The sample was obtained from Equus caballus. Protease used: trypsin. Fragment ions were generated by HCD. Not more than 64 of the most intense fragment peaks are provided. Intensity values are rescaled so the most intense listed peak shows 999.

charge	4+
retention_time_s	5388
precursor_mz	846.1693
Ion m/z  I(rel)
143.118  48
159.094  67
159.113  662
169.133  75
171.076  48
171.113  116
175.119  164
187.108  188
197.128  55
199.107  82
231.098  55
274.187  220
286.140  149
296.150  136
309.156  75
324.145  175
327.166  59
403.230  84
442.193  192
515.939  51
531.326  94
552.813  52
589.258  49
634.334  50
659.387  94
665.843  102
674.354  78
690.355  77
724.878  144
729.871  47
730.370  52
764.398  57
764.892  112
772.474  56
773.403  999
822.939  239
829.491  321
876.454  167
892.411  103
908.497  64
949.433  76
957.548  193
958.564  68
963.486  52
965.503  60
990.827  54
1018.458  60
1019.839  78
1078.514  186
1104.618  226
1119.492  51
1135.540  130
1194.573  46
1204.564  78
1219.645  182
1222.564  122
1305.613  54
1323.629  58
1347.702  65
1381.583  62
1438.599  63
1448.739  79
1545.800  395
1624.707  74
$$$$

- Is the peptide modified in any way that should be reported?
  No modifications to list.

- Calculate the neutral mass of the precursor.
  3380.648 Da, which is the difference m/z − 1.00728 multiplied by 4.

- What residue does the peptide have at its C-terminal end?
  That is arginine (R).

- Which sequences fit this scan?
  SVSGFRIESDGSTEDGLVPTQDFQGLQKEVR, confident, 99%

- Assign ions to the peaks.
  [(773.403, "y13 2+"), (159.113, "a2"), (1545.800, "y13"), (829.491, "y7"), (822.939, "y14 2+"), (1104.618, "y9"), (274.187, "y2"), (957.548, "y8"), (442.193, "int(PTQD)"), (187.108, "b2"), (1078.514, "b10"), (1219.645, "y10"), (876.454, "b8"), (175.119, "y1"), (286.140, "int(DGL)"), (724.878, "y12 2+"), (1135.540, "b11"), (1222.564, "b12"), (171.113, "int(GL)"), (764.892, "y13-NH3 2+"), (665.843, "y11-NH3 2+"), (659.387, "y5"), (531.326, "y4"), (403.230, "y3"), (199.107, "int(PT)"), (1448.739, "y12"), (674.354, "y11 2+"), (1204.564, "b12-H2O"), (309.156, "b6-NH3 2+"), (169.133, "int(VP-CO)"), (1624.707, "b16"), (1347.702, "y11"), (965.503, "y17 2+"), (327.166, "int(PTQ)"), (1323.629, "b13"), (764.398, "y13-H2O 2+"), (772.474, "y6"), (197.128, "int(VP)"), (231.098, "int(TE)"), (1305.613, "b25 2+"), (963.486, "b9"), (552.813, "y9 2+"), (515.939, "y13 3+"), (634.334, "b6"), (589.258, "int(PTQDF)"), (143.118, "int(GL-CO)"), (1194.573, "a12")]

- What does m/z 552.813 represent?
  The ion y9 2+ accounts for m/z 552.813: the last 9 residues (FQGLQKEVR), charge 2+.